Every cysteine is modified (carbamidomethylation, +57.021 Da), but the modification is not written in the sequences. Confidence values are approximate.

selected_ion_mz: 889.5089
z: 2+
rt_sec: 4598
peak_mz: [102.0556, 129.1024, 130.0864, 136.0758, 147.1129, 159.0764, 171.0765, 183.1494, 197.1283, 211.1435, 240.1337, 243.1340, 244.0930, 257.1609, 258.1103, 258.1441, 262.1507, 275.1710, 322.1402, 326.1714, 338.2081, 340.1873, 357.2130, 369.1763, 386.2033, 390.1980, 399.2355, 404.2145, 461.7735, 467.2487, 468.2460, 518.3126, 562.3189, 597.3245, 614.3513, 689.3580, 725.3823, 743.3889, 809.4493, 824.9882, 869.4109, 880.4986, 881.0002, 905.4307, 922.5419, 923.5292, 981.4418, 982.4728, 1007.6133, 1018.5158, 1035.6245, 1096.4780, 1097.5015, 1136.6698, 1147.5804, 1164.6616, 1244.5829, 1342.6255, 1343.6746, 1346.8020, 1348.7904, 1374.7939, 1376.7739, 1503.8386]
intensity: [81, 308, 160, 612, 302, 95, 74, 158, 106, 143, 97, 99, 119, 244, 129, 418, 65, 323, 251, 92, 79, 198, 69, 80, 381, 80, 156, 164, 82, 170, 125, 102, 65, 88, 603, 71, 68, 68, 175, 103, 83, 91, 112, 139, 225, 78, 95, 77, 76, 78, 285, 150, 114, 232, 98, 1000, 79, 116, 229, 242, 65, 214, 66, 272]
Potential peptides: {"EIRPALELLEPIEQK": 0.99}
Modifications: none; Share of listed intensity explained: 67%; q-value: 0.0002; Measured neutral mass: 1777.003 Da; Residues whose order the peaks leave open: P4-E7, P11-I12
Identified fragments:
mz,ion
102.0556,a1
129.1024,y1-H2O
130.0864,y1-NH3
147.1129,y1
183.1494,int PI-CO
211.1435,int PI
243.1340,b2
257.1609,y2-H2O
258.1103,int EQ
258.1441,y2-NH3
275.1710,y2
340.1873,int LEP
386.2033,y3-H2O
399.2355,b3
404.2145,y3
461.7735,b8²⁺
468.2460,int PIEQ
518.3126,b9²⁺
597.3245,y5-NH3
614.3513,y5
725.3823,y6-H2O
743.3889,y6
809.4493,b7
824.9882,y14²⁺
880.4986,precursor-H2O²⁺
881.0002,precursor-NH3²⁺
922.5419,b8
1035.6245,b9
1136.6698,a10
1164.6616,b10
1346.8020,a12
1374.7939,b12
1503.8386,b13

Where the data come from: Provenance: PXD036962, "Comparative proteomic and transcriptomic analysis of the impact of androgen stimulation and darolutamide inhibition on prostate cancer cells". The origin of the sample is Homo sapiens. Experimental condition: strain: VCaP; material: prostate cancer cell line. Protease: trypsin. The measurements used Q Exactive Plus as the mass spectrometer and HCD for fragmentation.